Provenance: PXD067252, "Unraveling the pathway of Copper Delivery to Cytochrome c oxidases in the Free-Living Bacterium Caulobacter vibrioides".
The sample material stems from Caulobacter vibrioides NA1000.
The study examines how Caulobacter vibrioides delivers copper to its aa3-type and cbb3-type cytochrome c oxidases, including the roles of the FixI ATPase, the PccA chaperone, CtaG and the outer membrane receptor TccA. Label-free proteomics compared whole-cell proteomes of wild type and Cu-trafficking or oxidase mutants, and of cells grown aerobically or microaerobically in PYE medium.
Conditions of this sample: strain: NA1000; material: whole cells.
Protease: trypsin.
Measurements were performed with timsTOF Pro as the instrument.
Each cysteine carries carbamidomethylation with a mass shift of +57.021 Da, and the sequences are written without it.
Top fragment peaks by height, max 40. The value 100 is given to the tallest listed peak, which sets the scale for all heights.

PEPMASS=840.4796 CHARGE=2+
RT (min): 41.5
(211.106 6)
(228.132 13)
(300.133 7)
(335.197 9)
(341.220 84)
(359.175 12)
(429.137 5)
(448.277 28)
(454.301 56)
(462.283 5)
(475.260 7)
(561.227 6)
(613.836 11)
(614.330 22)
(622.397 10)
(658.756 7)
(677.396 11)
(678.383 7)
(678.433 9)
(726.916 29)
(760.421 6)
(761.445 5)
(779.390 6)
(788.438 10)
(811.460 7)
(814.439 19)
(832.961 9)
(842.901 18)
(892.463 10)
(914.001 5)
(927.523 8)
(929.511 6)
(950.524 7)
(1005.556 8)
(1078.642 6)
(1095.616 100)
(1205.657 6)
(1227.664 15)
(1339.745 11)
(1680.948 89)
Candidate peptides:
  NILIMPAIHAASISTK	99%
Modifications: none | Elemental formula: C75H130N20O21S | Calculated monoisotopic mass: 1678.9440 Da | Precursor error: +0.4 ppm | Matched intensity: 56% | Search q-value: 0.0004 | Order not shown by the fragments: N1-I2, P6-A7, A10-S12, S14-K16
Peak annotations:
211.106  b(2)-NH3+
228.132  b(2)+
335.197  y(3)+
341.220  b(3)+
448.277  y(4)+
454.301  b(4)+
613.836  y(12)++
677.396  y(7)+
726.916  y(14)++
814.439  y(8)+
927.523  y(9)+
1095.616  y(11)+
1339.745  y(13)+